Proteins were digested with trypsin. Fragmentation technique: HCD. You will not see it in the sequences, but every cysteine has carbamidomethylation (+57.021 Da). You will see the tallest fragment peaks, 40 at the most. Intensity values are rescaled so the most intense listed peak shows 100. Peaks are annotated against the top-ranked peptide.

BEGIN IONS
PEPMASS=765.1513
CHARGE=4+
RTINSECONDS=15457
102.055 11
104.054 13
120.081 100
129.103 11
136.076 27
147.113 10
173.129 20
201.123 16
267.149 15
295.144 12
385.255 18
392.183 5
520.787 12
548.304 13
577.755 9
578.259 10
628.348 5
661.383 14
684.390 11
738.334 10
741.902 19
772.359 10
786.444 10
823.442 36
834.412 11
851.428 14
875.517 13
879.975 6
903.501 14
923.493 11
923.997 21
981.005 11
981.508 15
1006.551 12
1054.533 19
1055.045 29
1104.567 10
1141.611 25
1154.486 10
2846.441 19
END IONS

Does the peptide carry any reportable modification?
None to report.

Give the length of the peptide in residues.
25 residues in total.

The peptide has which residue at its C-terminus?
Arginine, symbol R.

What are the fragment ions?
385.255 = y(3) +PLR; 903.501 = y(7); 520.787 = y(8)^2 +H; 1141.611 = y(9) +T; 684.390 = y(11)^2 +LI; 741.902 = y(12)^2 +D; 823.442 = y(13)^2 +Y; 879.975 = y(14)^2 +L; 923.493 = y(15)^2 +S; 981.005 = y(16)^2 +D; 1054.533 = y(17)^2 +F; 295.144 = b(2) +FF; 738.334 = b(6); 851.428 = b(7) +L; 267.149 = a(2); 173.129 = int. SL-CO; 201.123 = int. SL; 392.183 = int. LYD; 120.081 = imm(F); 136.076 = imm(Y); 923.997 = y(15)^2 13C; 981.508 = y(16)^2 13C

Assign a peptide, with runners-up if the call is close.
  FFLTDNLVFDSLYDLITHYQQVPLR [confident, 99%]

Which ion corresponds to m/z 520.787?
m/z 520.787: y(8)^2, the last 8 residues (HYQQVPLR), charge 2+.

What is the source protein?
1-phosphatidylinositol 4,5-bisphosphate phosphodiesterase gamma-1 (PLCG1, P19174), residues 621 to 645.

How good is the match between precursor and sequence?
The calculated m/z comes out at 765.1485, for an error of +3.7 ppm.